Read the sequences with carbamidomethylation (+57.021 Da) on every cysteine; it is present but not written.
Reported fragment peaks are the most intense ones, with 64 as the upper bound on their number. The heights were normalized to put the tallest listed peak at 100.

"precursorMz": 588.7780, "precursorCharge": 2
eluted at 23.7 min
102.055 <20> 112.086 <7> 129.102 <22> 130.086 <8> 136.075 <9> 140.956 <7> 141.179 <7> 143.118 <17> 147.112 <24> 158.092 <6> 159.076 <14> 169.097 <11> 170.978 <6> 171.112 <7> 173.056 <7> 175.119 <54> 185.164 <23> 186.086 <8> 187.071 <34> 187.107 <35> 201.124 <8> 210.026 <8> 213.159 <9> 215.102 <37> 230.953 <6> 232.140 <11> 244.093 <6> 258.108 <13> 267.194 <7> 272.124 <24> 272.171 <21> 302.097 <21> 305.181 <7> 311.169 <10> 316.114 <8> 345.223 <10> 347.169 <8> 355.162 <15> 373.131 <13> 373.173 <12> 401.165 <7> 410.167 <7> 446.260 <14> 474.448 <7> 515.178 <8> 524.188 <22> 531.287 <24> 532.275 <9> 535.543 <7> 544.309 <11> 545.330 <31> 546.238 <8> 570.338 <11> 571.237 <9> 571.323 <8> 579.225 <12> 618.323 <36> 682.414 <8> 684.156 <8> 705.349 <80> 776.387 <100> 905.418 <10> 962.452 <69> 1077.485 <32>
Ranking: {"VDGEASSGEGLR": "99%"}
Theoretical neutral mass: 1175.5418 Da
Intensity explained: 60%
Backbone bonds with an ion: 9 of 11
Taxon: Marchantia polymorpha
Explained peaks:
102.055 → imm. E
112.086 → imm. R-NH3
143.118 → int GL-CO
158.092 → y1-NH3+
159.076 → int AS
171.112 → int GL
173.056 → int DG
175.119 → y1+
187.071 → int GE
187.107 → a2+
215.102 → b2+
244.093 → int GEG
258.108 → int GEA
272.124 → b3+
302.097 → int DGE
345.223 → y3+
373.173 → a4+
401.165 → b4+
531.287 → y5+
618.323 → y6+
705.349 → y7+
776.387 → y8+
962.452 → y10+
1077.485 → y11+

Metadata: The origin of the sample is Marchantia polymorpha. Sample conditions: run type: fraction series; material: thallus with rhizoids; pooled conditions: Tak-1, Tak-2, Mpfer-1, Mpmri-1; extract: strong cation exchange fractionation; fraction: SCX fraction 5. Protein cleavage by trypsin. Data were collected with HCD fragmentation on Q Exactive Plus.